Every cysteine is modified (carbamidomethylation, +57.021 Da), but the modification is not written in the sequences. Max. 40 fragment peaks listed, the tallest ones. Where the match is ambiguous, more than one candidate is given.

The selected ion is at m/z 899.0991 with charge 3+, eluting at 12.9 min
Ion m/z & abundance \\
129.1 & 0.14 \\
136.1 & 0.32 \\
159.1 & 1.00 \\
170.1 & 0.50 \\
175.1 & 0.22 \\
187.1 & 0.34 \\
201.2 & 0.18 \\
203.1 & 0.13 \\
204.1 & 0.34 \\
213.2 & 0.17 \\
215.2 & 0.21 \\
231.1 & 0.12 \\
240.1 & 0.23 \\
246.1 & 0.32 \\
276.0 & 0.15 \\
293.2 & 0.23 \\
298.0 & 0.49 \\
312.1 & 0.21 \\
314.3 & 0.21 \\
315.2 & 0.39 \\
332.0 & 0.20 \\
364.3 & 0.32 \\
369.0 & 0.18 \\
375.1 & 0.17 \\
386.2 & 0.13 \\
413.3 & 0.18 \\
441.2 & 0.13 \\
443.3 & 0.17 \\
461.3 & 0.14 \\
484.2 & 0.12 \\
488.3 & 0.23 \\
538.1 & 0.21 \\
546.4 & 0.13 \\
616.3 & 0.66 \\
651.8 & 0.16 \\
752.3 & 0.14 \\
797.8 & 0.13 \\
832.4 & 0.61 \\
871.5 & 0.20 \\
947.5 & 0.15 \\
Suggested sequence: WQQEVTETVYEAVNADTDKIEAR (very strong)
Modifications: none
Formula: C116H179N31O43
Share of listed intensity explained: 44%
Neutral mass: 2694.275 Da
Fragment assignments: 175.1 = y1+, 246.1 = y2+, 375.1 = y3+, 488.3 = y4+, 832.4 = y7+, 947.5 = y8+, 651.8 = y12++, 797.8 = y14++, 315.2 = b2+, 443.3 = b3+, 616.3 = y5+ or y11++, 136.1 = Imm-Y, 159.1 = Imm-W

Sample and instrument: The protease used was trypsin. What were the spectra measured on? Orbitrap Fusion Lumos. Fragment tolerance: 0.5 m/z.